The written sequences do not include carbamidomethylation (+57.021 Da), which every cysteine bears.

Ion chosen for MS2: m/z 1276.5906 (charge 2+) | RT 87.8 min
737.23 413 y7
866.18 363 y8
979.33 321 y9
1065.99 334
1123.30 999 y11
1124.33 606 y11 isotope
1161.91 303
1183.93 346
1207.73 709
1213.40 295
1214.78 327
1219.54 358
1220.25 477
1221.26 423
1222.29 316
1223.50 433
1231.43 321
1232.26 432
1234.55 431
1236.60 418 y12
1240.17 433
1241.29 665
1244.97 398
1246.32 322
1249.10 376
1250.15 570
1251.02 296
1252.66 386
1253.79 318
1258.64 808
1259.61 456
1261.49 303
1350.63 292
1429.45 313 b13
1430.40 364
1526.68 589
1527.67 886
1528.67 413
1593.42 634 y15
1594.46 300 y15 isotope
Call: SGVFGAYNYDELLGSLEGN[Deamidated]EGFGR (confidence 80%); or something else (confidence 20%)

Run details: Cleaved with trypsin. Fragmentation technique: CID. Fragment m/z values are accurate only to about 0.5.